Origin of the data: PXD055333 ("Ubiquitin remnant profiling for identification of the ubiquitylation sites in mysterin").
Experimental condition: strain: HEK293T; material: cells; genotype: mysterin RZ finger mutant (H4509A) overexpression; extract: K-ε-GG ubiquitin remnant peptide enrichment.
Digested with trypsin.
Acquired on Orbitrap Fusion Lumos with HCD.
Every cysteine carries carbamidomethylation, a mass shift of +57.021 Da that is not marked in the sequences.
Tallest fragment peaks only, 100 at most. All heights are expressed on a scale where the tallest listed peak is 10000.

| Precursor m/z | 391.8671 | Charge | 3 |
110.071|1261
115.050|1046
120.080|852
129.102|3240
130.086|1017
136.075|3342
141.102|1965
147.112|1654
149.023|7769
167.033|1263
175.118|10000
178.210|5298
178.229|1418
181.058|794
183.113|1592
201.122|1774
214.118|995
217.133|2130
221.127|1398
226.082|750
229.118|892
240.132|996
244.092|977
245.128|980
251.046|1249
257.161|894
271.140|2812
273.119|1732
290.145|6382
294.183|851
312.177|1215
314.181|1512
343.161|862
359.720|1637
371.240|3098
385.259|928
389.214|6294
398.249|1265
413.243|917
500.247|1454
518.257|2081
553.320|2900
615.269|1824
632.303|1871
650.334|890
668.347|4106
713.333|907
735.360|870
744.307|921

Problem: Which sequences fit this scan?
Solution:
1. AK[+114.0429]VENEVDR (0.99)

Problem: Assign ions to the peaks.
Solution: 175.118 is y1, 273.119 is y2-NH3, 290.145 is y2, 314.181 is b2, 343.161 is int VEN, 385.259 is a3, 389.214 is y3, 500.247 is y4-H2O, 518.257 is y4, 615.269 is y5-NH3, 632.303 is y5, 744.307 is y6-NH3

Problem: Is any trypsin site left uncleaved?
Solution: Missed cleavages: none.

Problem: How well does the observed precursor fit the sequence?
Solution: Since the calculated m/z is 391.8668, the error works out to +0.8 ppm.

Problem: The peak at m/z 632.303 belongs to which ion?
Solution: The ion y5 accounts for m/z 632.303: the last 5 residues (NEVDR), charge 1+.

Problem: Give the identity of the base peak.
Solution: The peak at m/z 175.118 is the ion y1, which here means the last residue (R), charge 1+.